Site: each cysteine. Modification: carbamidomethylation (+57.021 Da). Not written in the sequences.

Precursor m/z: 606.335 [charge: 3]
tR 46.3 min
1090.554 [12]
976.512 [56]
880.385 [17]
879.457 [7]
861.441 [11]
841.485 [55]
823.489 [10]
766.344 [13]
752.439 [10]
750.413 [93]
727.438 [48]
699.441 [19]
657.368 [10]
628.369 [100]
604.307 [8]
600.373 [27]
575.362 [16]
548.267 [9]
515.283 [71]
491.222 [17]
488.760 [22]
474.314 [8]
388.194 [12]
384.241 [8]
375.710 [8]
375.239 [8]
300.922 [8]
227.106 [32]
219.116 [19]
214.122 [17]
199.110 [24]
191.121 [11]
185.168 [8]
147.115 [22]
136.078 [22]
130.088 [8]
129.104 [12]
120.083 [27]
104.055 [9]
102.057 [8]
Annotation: 628.369 -> b6; 750.413 -> y6; 515.283 -> b5; 976.512 -> y8; 841.485 -> b8; 727.438 -> b7; 227.106 -> internal PE; 600.373 -> a6; 199.110 -> internal PT; 488.760 -> y8++; 147.115 -> y1; 136.078 -> immonium Y; 699.441 -> a7; 491.222 -> internal PTEY; 214.122 -> internal VN; 1090.554 -> y9; 129.104 -> y1-H2O; 861.441 -> y7-H2O; 104.055 -> immonium M; 375.710 -> y6++; 384.241 -> b4; 102.057 -> immonium E; 604.307 -> internal PTEYI; 130.088 -> y1-NH3; 879.457 -> y7
Matches:
1) RAGVMIVNPEPTEYIK	99%
Modifications: none
Formula: C81H133N21O24S
Calculated mass: 1815.9553 Da
Intensity explained: 79%
Bonds covered: 8 of 15
Source protein: Potassium uptake protein (ktrC, A0A1D2LBG0)
Species: Brochothrix thermosphacta
Observed mass: 1815.983 Da
Order taken from the database: R1-V4, P11-I15

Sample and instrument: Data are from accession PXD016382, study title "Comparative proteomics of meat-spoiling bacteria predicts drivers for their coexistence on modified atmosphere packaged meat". Recorded for this sample: material: bacterial cells; medium: meat simulation medium; time: exponential growth phase. The proteins underwent trypsin digestion. Mass spectrometer: Q Exactive HF-X. Fragmentation method: HCD.